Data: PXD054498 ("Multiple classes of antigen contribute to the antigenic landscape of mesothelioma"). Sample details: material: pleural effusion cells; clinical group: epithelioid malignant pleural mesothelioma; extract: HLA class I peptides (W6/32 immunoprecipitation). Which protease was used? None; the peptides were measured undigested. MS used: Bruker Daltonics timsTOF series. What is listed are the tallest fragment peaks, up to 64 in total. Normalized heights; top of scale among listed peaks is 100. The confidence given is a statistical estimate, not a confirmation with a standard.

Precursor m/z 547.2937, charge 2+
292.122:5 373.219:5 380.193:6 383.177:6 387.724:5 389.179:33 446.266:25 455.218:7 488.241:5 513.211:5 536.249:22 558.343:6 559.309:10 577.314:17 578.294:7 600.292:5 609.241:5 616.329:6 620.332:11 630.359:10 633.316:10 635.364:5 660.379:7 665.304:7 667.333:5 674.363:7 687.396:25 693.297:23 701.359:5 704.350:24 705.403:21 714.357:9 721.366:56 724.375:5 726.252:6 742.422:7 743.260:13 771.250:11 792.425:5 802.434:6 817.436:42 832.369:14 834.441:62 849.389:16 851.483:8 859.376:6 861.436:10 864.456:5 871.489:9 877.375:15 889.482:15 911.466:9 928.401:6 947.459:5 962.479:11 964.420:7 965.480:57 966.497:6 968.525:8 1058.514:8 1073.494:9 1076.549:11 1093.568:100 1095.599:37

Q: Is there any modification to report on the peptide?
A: No, there is none to report.

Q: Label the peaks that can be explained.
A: y2 at 292.122; b3 at 373.219; y3 at 389.179; int. IGKF at 446.266; y4 at 536.249; b5 at 558.343; b6-H2O at 687.396; y6-NH3 at 704.350; b6 at 705.403; y6 at 721.366; b7 at 802.434; y7-NH3 at 817.436; y7 at 834.441; b8-H2O at 871.489; b8 at 889.482; y8-H2O at 947.459; y8 at 965.480; y8 isotope at 966.497; precursor at 1093.568

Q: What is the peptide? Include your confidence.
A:
  KMIGKFPSW (confidence 0.99)

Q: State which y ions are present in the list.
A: y2, y3, y4, y6, y7 and y8.

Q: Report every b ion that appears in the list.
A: b3, b5, b6, b7 and b8.

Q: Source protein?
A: Protein TANC2 (TANC2, Q9HCD6), residues 564 to 572.